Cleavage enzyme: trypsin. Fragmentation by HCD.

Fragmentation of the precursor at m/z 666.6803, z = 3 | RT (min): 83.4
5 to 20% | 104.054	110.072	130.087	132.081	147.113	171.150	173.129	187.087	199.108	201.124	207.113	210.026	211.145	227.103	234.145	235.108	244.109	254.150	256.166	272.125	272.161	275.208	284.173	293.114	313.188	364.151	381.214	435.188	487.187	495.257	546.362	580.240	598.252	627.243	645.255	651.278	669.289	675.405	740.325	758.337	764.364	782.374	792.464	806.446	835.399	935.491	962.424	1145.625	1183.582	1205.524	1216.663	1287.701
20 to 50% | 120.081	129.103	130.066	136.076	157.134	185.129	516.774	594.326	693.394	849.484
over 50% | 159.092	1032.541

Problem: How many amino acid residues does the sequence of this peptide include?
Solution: Residues: 18.

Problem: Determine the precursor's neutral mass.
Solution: Result 1997.019 Da; calc: (m/z − 1.00728) × 3.

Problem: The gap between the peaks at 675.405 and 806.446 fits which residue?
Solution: Spacing 131.041 -> methionine (M), residue mass 131.040.

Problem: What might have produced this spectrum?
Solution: LASFYEAAIPEMESAIKK
Chance of being right: 0.99
Could also be: none in contention

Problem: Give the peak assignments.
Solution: 1032.541 (y9) | 516.774 (y9²⁺) | 157.134 (a2) | 120.081 (F immonium) | 129.103 (y1-H2O) | 185.129 (b2) | 136.076 (Y immonium) | 207.113 (internal-SF-CO) | 147.113 (y1) | 806.446 (y7) | 227.103 (internal-PE) | 364.151 (internal-YEA) | 435.188 (internal-YEAA) | 293.114 (internal-YE) | 235.108 (internal-SF) | 272.161 (b3) | 272.125 (internal-EAA) | 645.255 (internal-PEMESA) | 256.166 (internal-AAI) | 1145.625 (y10) | 1216.663 (y11) | 130.087 (y1-NH3) | 199.108 (internal-PE-CO) | 275.208 (y2) | 546.362 (y5) | 487.187 (internal-PEME) | 835.399 (b8-H2O) | 254.150 (b3-H2O) | 1287.701 (y12) | 782.374 (b7) | 935.491 (y8) | 104.054 (M immonium) | 211.145 (internal-IP) | 764.364 (b7-H2O) | 675.405 (y6)

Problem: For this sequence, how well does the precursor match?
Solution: Compared with the calculated m/z (666.6799), the error amounts to +0.6 ppm.

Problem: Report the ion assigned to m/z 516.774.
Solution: Identity of m/z 516.774: y9²⁺ - the last 9 residues (PEMESAIKK), charge 2+.

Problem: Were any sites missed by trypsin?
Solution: Missed cleavages: 1; C-terminal to K17.